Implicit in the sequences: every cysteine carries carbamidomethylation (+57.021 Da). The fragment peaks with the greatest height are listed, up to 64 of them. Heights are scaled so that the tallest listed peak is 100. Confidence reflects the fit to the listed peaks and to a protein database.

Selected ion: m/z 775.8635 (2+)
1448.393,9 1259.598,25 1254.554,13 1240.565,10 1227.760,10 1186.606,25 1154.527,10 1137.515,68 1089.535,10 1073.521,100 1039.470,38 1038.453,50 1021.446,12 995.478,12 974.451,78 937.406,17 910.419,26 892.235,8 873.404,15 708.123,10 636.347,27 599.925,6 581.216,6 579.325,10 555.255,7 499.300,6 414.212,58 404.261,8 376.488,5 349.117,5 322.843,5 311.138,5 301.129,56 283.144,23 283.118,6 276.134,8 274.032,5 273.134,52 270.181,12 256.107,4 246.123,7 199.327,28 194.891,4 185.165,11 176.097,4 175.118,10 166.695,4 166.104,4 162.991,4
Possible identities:
1. NWIVTGSDDM(+15.99)QLR	99%
Mods: oxidation on M10; Elemental formula: C65H103N19O23S; Monoisotopic mass: 1549.7195 Da; Error: -4.5 ppm; Bond coverage: 6 of 12; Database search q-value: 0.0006; Precursor neutral mass: 1549.712 Da; Stretches of unproven order: N1-W2, G6-D8, D9-L12
Fragment matches: [(175.118, "y1"), (937.406, "y8"), (1038.453, "y9"), (1137.515, "y10"), (301.129, "b2"), (414.212, "b3"), (873.404, "b8"), (499.300, "y4-CH4SO"), (974.451, "y9-CH4SO"), (1073.521, "y10-CH4SO"), (1186.606, "y11-CH4SO"), (283.118, "b2-H2O"), (273.134, "a2")]

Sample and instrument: This sample is of Schistosoma mansoni origin. Conditions of this sample: material: esophageal fragment of adult worm; time: adult, 45 days after mouse infection. Enzyme: trypsin. Which instrument? Q Exactive HF.